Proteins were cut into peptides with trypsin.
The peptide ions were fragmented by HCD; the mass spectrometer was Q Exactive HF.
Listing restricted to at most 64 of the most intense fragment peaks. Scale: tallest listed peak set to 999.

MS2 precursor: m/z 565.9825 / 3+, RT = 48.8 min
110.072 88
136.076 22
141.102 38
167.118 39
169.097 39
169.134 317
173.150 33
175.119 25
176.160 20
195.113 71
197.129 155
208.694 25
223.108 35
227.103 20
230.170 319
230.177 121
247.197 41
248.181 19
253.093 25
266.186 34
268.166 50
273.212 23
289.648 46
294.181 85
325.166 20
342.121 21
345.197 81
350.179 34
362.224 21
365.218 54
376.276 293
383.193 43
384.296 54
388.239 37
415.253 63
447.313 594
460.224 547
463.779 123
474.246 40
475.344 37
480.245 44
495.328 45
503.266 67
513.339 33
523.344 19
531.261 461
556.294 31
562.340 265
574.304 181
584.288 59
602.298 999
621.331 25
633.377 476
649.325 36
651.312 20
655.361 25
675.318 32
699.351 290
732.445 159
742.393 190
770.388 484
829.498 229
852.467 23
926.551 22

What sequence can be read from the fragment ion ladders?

The precursor m/z of 565.9825 at charge 3+ translates to a neutral mass of 1694.926 Da.

y-ion ladder, read starting at the C-terminus, from H2O plus a proton (19.018):
y1 376.276: +357.258 = K(+229.16)
y2 447.313: +71.037 = A
y3 562.340: +115.027 = D
y4 633.377: +71.037 = A
y5 732.445: +99.068 = V
y6 829.498: +97.053 = P
y7 926.551: +97.053 = P
Delta mass, final y ion to intact peptide (MH+): 769.38 = a gap of unknown composition

b ladder, read from the N-terminal end, beginning with a proton (1.007):
b1 345.197: +344.190 = D with the terminal +229.16
b2 460.224: +115.027 = D
b3 531.261: +71.037 = A
b4 602.298: +71.037 = A
b5 699.351: +97.053 = P
b6 770.388: +71.037 = A

So the match is (tmt)-DDAAPAPPVADAK(tmt), and its mass works out to 1694.924 Da.

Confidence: 0.99
Annotation:
mz,ion
141.102,internal-AP-CO
167.118,internal-PP-CO
169.097,internal-AP
169.134,internal-PV-CO
195.113,internal-PP
197.129,internal-PV
230.170,whole tag
268.166,internal-PVA
294.181,internal-PPV
345.197,b1
365.218,internal-APPV
376.276,y1
383.193,internal-PVAD
415.253,y6++
447.313,y2
460.224,b2
463.779,y7++
480.245,internal-PPVAD
503.266,a3
531.261,b3
562.340,y3
574.304,a4
584.288,b4-H2O
602.298,b4
633.377,y4
699.351,b5
732.445,y5
742.393,a6
770.388,b6
829.498,y6
926.551,y7